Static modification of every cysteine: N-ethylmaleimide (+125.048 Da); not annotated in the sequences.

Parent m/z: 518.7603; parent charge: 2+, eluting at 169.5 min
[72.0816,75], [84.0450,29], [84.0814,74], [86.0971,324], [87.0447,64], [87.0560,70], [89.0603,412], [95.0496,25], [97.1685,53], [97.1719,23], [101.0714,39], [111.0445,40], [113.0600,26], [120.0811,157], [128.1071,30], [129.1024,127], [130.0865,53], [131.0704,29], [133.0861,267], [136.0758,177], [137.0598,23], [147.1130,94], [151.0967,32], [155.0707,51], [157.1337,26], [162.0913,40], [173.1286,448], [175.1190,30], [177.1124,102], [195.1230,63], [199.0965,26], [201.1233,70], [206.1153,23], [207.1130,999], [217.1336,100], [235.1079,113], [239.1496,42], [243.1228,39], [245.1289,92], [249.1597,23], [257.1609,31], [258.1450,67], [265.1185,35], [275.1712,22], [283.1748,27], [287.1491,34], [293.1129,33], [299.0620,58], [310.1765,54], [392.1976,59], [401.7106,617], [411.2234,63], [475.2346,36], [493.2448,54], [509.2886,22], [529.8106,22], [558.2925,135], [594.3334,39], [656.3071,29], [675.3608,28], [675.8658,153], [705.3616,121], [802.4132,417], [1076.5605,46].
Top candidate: SFPFFTYK (prob. 0.99)
Mods: none
Chemical formula: C54H69N9O12
Theoretical neutral mass: 1035.5066 Da
Error: -0.5 ppm
Intensity explained: 53%
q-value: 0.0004
Source protein: RE39339p (Pdpr, Q8MQN6)
Residues: 682-689
Measured neutral mass: 1035.506 Da
Fragment annotation:
ion	m/z
imm K-17	84.0814
imm F	120.0811
y1-18	129.1024
y1-17	130.0865
imm Y	136.0758
y1	147.1130
a2	207.1130
int FP-28	217.1336
b2	235.1079
int FP	245.1289
int TY	265.1185
y2	310.1765
int FPF	392.1976
y6^2	401.7106
y3	411.2234
int PFFT	493.2448
y4	558.2925
int PFFTY	656.3071
y5	705.3616
y6	802.4132

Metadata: The biological material was derived from Drosophila melanogaster. Recorded for this sample: strain: S2R+; material: cells; genotype: control knockdown (lacZ dsRNA). Enzymatic digestion was performed using trypsin. Data were collected with HCD fragmentation on Q Exactive Plus.